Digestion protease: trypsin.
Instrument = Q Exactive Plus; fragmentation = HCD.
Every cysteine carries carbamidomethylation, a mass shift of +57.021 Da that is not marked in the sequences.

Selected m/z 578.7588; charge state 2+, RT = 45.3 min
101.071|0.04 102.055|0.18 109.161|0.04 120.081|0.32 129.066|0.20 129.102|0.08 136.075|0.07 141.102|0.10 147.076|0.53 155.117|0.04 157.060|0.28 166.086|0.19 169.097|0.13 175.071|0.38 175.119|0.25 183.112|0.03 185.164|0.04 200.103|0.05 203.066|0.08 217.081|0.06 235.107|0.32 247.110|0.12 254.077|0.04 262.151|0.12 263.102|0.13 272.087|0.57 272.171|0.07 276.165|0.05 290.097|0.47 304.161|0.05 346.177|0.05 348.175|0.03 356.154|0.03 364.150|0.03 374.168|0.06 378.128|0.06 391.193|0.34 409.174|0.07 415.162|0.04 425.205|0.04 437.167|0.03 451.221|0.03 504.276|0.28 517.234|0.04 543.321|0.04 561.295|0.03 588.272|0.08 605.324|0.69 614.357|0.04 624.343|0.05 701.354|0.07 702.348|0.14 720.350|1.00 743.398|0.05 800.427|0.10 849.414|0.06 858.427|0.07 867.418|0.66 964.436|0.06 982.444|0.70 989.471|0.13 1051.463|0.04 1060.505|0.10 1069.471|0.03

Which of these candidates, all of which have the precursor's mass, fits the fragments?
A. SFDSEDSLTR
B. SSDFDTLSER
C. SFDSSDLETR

Selected: B, SSDFDTLSER. b and y ions matched to peaks: 6 for A, 12 for B and 6 for C.

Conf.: 99%
What each peak is: imm E (102.055) | imm F (120.081) | a2 (147.076) | b2-H2O (157.060) | b2 (175.071) | y1 (175.119) | internal SD (203.066) | internal DT (217.081) | internal DF-CO (235.107) | internal DF (263.102) | b3-H2O (272.087) | b3 (290.097) | y2 (304.161) | internal FDT (364.150) | y3-NH3 (374.168) | internal DFD (378.128) | y3 (391.193) | a4 (409.174) | y7-H2O²⁺ (425.205) | b4 (437.167) | y4 (504.276) | y5 (605.324) | y6 (720.350) | y7-H2O (849.414) | y7 (867.418) | y8-H2O (964.436) | y8 (982.444) | y9-H2O (1051.463) | y9 (1069.471)